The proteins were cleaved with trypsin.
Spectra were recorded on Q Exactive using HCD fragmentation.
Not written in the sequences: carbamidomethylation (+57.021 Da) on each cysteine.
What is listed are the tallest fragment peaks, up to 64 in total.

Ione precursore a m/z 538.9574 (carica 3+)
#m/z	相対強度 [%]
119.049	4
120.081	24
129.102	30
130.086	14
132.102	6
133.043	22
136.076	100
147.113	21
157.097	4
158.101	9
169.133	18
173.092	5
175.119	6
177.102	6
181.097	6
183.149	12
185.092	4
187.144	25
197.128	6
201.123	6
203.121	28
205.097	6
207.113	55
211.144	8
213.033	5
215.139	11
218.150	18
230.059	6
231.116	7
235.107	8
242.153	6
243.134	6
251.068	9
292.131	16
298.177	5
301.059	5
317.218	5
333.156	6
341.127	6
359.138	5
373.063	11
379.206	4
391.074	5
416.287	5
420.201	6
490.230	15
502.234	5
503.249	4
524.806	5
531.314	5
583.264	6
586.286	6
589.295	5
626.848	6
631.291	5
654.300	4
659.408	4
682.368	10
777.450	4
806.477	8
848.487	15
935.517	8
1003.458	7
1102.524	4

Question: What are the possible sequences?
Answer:
* AYQGFLEFKDVVAK (confidence 99%)

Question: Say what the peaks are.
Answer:
- 147.11: y1 +K
- 218.15: y2 +A
- 317.22: y3 +V
- 416.29: y4 +V
- 531.31: y5 +D
- 659.41: y6 +K
- 806.48: y7 +F
- 935.52: y8 +E
- 524.81: y9^2+ +L
- 626.85: y11^2+ +GF
- 235.11: b2 +AY
- 129.10: y1-18
- 130.09: y1-17
- 201.12: y2-17
- 682.37: y12-17^2+
- 207.11: a2
- 177.10: internal-GF-28
- 205.10: internal-GF
- 215.14: internal-LE-28
- 243.13: internal-LE
- 292.13: internal-YQ
- 333.16: internal-QGF
- 120.08: imm F
- 136.08: imm Y

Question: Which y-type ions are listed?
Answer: y1, y2, y3, y4, y5, y6, y7, y8, y9 and y11.

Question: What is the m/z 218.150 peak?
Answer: m/z: 218.150 | Ion: y2 | Description: the last 2 residues (AK), charge 1+

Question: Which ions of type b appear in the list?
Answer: b2.